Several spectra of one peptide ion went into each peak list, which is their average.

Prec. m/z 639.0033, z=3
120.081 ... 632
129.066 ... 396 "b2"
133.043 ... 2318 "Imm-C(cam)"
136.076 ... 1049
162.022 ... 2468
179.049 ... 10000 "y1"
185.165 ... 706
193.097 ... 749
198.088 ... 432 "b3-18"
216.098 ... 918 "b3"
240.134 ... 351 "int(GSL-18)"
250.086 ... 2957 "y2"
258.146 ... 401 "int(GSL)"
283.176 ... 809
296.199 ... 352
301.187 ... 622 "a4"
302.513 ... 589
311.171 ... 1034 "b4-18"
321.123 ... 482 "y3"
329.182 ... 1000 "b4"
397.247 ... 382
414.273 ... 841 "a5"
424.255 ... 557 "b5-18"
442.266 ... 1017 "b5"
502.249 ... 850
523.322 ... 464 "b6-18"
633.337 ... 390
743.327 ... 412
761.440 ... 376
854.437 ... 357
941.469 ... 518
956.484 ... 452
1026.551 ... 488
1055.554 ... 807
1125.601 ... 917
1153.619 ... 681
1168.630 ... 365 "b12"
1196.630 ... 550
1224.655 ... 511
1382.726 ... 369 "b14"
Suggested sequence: AGSLLVTSADRPDVLVAAC(cam) (99%)
Modified residues: carbamidomethylation on C19
Elemental formula: C81H139N23O28S
Calculated mass: 1913.9881 Da
From protein: Phosphate acetyltransferase (pta, P0A9M8)
Residues: 273-291

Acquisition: Source organism: Escherichia coli. These are HCD spectra.